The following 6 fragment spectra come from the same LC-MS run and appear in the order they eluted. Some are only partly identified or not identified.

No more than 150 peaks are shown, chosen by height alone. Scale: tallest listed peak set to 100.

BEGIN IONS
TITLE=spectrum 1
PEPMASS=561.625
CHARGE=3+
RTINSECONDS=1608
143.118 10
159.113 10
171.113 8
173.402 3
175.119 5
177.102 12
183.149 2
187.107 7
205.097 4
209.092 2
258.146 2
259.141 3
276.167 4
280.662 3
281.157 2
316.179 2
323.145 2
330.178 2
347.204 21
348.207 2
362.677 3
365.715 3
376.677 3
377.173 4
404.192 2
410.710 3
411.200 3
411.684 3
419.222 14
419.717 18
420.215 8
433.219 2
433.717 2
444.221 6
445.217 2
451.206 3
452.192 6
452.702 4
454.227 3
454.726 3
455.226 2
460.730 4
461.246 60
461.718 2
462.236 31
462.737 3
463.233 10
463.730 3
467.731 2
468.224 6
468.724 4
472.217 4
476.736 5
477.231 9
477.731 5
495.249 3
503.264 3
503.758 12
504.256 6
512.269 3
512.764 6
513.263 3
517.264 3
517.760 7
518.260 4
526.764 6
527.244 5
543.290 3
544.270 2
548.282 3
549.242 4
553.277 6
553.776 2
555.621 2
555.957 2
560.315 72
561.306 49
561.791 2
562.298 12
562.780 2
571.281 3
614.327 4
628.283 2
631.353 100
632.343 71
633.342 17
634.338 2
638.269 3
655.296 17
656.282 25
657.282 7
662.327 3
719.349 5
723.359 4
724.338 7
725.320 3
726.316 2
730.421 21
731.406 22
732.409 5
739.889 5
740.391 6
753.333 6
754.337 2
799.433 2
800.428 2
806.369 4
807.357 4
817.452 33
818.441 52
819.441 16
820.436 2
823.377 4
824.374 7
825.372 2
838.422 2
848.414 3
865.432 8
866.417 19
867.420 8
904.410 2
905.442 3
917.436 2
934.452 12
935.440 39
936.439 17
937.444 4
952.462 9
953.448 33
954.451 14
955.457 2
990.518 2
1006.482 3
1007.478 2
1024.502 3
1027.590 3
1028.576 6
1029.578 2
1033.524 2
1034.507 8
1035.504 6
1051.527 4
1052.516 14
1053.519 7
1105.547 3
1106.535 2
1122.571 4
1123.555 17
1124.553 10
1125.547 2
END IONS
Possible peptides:
- GFANHQ[+0.9840]PLSVAVNATR | 80%
- GFAN[+0.9840]HQPLSVAVNATR | 10%
The site of the modification is ambiguous.
From protein: Transport permease protein (drrB, A0A0D8FX84)
Peak annotations, taking the likeliest candidate:
  143.118 VA-28 internal
  159.113 SV-28 internal
  171.113 VA internal
  175.119 y1
  177.102 a2
  187.107 SV internal
  205.097 b2
  258.146 SVA internal
  259.141 y2-17
  276.167 y2
  280.662 y5^2
  316.179 y6^2
  323.145 ANH internal
  330.178 y3-17
  347.204 y3
  348.207 y3+i
  365.715 y7^2
  377.173 b7^2
  444.221 y4-17
  452.192 ANHQ[+0.9840] internal
  461.246 y4
  468.224 b9-18^2
  468.724 b9-18^2+i
  477.231 b9^2
  477.731 b9^2+i
  517.760 b10-18^2
  518.260 b10-18^2+i
  526.764 b10^2
  543.290 y5-17
  553.277 b11-18^2
  553.776 b11-18^2+i
  555.621 precursor-18^3
  555.957 precursor-18^3+i
  614.327 y6-17
  628.283 a6
  631.353 y6
  638.269 b6-18
  656.282 b6
  657.282 b6+i
  730.421 y7
  739.889 y14^2
  740.391 y14^2+i
  753.333 b7
  754.337 b7+i
  817.452 y8
  838.422 a8
  848.414 b8-18
  866.417 b8
  867.420 b8+i
  935.440 b9-18
  936.439 b9-18+i
  937.444 b9-18+2i
  953.448 b9
  954.451 b9+i
  955.457 b9+2i
  1027.590 y10
  1034.507 b10-18
  1035.504 b10-18+i
  1052.516 b10
  1053.519 b10+i
  1105.547 b11-18
  1106.535 b11-17
  1123.555 b11
  1124.553 b11+i

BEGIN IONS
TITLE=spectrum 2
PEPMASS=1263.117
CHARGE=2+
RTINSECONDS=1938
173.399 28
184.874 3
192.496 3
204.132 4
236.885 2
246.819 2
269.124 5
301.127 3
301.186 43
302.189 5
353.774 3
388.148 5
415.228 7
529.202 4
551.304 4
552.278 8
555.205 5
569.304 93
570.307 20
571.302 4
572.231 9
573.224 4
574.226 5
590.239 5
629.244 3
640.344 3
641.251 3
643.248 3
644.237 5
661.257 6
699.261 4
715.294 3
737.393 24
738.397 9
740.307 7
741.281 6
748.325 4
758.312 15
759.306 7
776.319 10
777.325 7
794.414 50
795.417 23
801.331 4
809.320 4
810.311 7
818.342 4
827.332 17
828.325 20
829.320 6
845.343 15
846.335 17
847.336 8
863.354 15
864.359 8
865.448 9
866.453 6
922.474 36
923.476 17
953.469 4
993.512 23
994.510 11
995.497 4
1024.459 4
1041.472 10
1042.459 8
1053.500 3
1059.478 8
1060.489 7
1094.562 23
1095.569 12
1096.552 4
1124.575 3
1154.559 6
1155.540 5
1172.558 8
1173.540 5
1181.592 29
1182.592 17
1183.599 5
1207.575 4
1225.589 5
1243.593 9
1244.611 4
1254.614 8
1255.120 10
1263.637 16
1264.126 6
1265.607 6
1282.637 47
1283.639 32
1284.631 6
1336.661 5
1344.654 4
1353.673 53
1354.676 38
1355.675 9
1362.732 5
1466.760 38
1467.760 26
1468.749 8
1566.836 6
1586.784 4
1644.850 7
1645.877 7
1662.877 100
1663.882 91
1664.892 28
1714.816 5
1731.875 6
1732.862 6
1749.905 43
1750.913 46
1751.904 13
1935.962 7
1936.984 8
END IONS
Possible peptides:
- TTN[+0.9840]GTNWSPVLATSTAGAGPAPGNPGK | 90%
Theoretical neutral mass: 2524.2194 Da | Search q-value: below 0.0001 | From protein: Ycf48-like protein (hcf1363, A0A0D8FRF0)
Peak annotations:
  204.132 y2
  269.124 PGN internal
  301.127 NW internal
  301.186 y3
  302.189 y3+i
  388.148 N[+0.9840]GTN internal
  415.228 y4
  552.278 y6-17
  569.304 y6
  570.307 y6+i
  572.231 b6-18
  590.239 b6
  640.344 y7
  737.393 y8
  738.397 y8+i
  748.325 a7
  758.312 b7-18
  776.319 b7
  777.325 b7+i
  794.414 y9
  795.417 y9+i
  845.343 b8-18
  846.335 b8-17
  847.336 b8-17+i
  863.354 b8
  864.359 b8+i
  865.448 y10
  866.453 y10+i
  922.474 y11
  923.476 y11+i
  993.512 y12
  994.510 y12+i
  1041.472 b10-18
  1042.459 b10-17
  1059.478 b10
  1060.489 b10+i
  1094.562 y13
  1095.569 y13+i
  1154.559 b11-18
  1155.540 b11-17
  1172.558 b11
  1181.592 y14
  1182.592 y14+i
  1183.599 y14+2i
  1225.589 b12-18
  1243.593 b12
  1254.614 precursor-17^2
  1255.120 precursor-17^2+i
  1265.607 y15-17
  1282.637 y15
  1283.639 y15+i
  1336.661 y16-17
  1344.654 b13
  1353.673 y16
  1354.676 y16+i
  1355.675 y16+2i
  1466.760 y17
  1467.760 y17+i
  1644.850 y19-18
  1662.877 y19
  1663.882 y19+i
  1664.892 y19+2i
  1731.875 y20-18
  1749.905 y20
  1750.913 y20+i
  1751.904 y20+2i
  1935.962 y21

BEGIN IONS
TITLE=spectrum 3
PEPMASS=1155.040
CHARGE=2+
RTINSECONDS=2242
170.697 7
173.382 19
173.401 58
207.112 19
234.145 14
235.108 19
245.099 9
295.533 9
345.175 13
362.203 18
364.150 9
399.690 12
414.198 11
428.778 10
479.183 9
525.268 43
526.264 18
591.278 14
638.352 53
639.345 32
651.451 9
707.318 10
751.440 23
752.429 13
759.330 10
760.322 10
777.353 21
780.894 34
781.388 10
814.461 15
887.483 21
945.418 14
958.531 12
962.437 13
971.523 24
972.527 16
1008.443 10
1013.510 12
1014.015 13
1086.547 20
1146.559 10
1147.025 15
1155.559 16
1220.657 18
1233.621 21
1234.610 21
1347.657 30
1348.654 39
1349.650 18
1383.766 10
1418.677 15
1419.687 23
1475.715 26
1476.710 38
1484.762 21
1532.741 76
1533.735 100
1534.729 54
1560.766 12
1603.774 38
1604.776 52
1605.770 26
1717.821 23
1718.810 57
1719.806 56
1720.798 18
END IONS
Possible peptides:
- AYENLN[+0.9840]AGGANFDGYILYQSK | 65%
- AYEN[+0.9840]LNAGGANFDGYILYQSK | 30%
The site of the modification is ambiguous.
From protein: Uncharacterized protein (FEAC_23670, A0A0D8FRH9)
Peak annotations, taking the likeliest candidate:
  207.112 a2
  234.145 y2
  235.108 b2
  345.175 y3-17
  362.203 y3
  364.150 b3
  414.198 NLN[+0.9840]A internal
  525.268 y4
  591.278 b5
  638.352 y5
  751.440 y6
  759.330 b7-18
  760.322 b7-17
  777.353 b7
  962.437 b10
  971.523 y8
  972.527 y8+i
  1086.547 y9
  1233.621 y10
  1347.657 y11
  1348.654 y11+i
  1349.650 y11+2i
  1418.677 y12
  1419.687 y12+i
  1475.715 y13
  1476.710 y13+i
  1532.741 y14
  1533.735 y14+i
  1534.729 y14+2i
  1603.774 y15
  1604.776 y15+i
  1605.770 y15+2i
  1718.810 y16
  1719.806 y16+i
  1720.798 y16+2i

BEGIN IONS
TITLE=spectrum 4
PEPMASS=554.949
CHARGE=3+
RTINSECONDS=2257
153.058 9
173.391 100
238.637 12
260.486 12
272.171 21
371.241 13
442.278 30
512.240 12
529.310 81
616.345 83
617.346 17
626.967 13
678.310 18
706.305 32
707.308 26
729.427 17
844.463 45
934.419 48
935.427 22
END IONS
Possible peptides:
- FAN[+0.9840]GSEVLDLSSAVPR | 90%
Theoretical neutral mass: 1661.8261 Da | From protein: ThiS family protein (FEAC_16930, A0A0D8FTK4)
Peak annotations:
  272.171 y2
  371.241 y3
  442.278 y4
  529.310 y5
  616.345 y6
  617.346 y6+i
  678.310 a7
  706.305 b7
  707.308 b7+i
  729.427 y7
  844.463 y8
  934.419 b9
  935.427 b9+i

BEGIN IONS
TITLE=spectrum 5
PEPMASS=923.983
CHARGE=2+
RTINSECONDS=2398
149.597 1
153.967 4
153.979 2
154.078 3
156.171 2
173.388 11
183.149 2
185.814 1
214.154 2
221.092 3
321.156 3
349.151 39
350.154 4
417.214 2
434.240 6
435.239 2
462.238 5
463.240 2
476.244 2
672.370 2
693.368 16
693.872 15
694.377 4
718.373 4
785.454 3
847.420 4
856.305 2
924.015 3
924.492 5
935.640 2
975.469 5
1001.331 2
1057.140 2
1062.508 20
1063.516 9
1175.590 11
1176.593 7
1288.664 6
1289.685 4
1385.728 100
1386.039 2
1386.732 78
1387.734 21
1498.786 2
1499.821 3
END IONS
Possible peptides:
- YGQIPLLSQQ[+0.9840]IEEATR | 90%
- YGQIPLLSQ[+0.9840]QIEEATR | 5%
The site of the modification is ambiguous.
Theoretical neutral mass: 1845.9472 Da | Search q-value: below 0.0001 | From protein: Chaperone protein ClpB (clpB, A0A0D8FVV8)
Peak annotations, taking the likeliest candidate:
  221.092 b2
  321.156 a3
  349.151 b3
  350.154 b3+i
  434.240 a4
  435.239 a4+i
  462.238 b4
  463.240 b4+i
  476.244 y4
  672.370 b6
  693.368 y12^2
  693.872 y12^2+i
  694.377 y12^2+2i
  718.373 y6
  785.454 b7
  847.420 y7
  975.469 y8
  1062.508 y9
  1063.516 y9+i
  1175.590 y10
  1176.593 y10+i
  1288.664 y11
  1385.728 y12
  1386.732 y12+i
  1387.734 y12+2i

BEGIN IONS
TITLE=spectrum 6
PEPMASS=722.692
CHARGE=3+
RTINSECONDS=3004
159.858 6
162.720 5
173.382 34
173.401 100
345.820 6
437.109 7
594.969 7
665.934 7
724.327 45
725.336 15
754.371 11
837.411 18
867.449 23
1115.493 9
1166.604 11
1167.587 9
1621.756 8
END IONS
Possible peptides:
- LPVDAEQ[+0.9840]ILADYLGEYAQ[+0.9840]R | 80%
- other | 20%
Peak annotations:
  724.327 y6
  725.336 y6+i
  754.371 b7
  837.411 y7
  867.449 b8
  1115.493 y9
  1166.604 b11

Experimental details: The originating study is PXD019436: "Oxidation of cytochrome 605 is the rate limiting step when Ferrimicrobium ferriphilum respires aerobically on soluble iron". This sample is of Ferrimicrobium acidiphilum DSM 19497 origin. Recorded for this sample: run type: fraction series; strain: DSM 19497; material: cells; fraction: basic reverse phase fraction 10. Proteins were cut into peptides with trypsin. Fragment spectra were generated by HCD and measured on Orbitrap Fusion.